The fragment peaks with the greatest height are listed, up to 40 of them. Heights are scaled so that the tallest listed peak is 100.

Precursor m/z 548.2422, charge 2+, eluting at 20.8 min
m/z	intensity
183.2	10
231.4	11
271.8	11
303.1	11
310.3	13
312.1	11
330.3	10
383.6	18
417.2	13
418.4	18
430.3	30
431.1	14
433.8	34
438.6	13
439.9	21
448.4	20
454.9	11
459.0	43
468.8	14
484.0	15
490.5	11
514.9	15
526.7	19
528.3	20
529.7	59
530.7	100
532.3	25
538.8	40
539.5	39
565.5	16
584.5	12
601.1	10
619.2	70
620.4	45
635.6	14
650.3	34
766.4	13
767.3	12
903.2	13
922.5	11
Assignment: EAEFSDNQR
Certainty: 0.99
Elemental formula: C44H66N14O19
Monoisotopic mass: 1094.4629 Da
Mass error: +6.4 ppm
Share of listed intensity explained: 29%
Protein: Exophilin-5 (EXPH5, Q8NEV8)
Location: 1742-1750
Observed mass: 1094.470 Da
Interpreted peaks: 303.1 y2, 417.2 y3, 532.3 y4, 619.2 y5, 310.3 y5²⁺, 766.4 y6, 448.4 y7²⁺, 484.0 y8²⁺, 330.3 b3, 183.2 b2-H2O, 312.1 b3-H2O, 903.2 b8-H2O, 538.8 p-H2O²⁺

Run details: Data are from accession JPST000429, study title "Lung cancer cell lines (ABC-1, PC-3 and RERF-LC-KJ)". Sample source (organism): Homo sapiens. Peptides were generated by digestion with trypsin. Mass spectrometer LTQ Orbitrap, fragmentation CID. MS2 resolution: low (0.5 m/z tolerance).